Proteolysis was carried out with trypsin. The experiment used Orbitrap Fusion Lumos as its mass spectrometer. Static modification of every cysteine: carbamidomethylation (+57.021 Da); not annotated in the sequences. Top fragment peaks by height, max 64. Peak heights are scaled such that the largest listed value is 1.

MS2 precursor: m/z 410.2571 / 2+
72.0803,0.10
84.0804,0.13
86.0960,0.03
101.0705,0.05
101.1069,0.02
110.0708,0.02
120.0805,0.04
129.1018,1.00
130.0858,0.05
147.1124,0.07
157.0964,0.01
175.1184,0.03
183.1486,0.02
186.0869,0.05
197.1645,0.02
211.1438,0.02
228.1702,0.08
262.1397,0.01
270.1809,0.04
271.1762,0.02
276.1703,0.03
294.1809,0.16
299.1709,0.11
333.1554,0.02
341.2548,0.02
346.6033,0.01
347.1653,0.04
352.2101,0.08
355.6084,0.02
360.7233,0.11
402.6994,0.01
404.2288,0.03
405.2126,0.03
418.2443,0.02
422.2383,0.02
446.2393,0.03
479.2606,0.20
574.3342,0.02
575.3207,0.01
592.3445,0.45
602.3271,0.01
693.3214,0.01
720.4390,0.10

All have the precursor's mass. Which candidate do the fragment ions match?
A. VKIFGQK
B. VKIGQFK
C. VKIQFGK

B
Number of matched b and y ions: 7 for A, 9 for B and 7 for C.

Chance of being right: 0.99
Peak annotations: 72.0803: imm. V, 84.0804: imm. K-NH3, 86.0960: imm. L/I, 101.0705: imm. Q, 101.1069: imm. K, 120.0805: imm. F, 129.1018: y1-H2O, 130.0858: y1-NH3, 147.1124: y1, 186.0869: GQ internal, 211.1438: b2-NH3, 228.1702: b2, 276.1703: y2-H2O, 294.1809: y2, 299.1709: IGQ internal, 333.1554: GQF internal, 341.2548: b3, 352.2101: y6-NH3 2+, 360.7233: y6 2+, 404.2288: y3-H2O, 405.2126: y3-NH3, 422.2383: y3, 446.2393: IGQF internal, 479.2606: y4, 575.3207: y5-NH3, 592.3445: y5, 720.4390: y6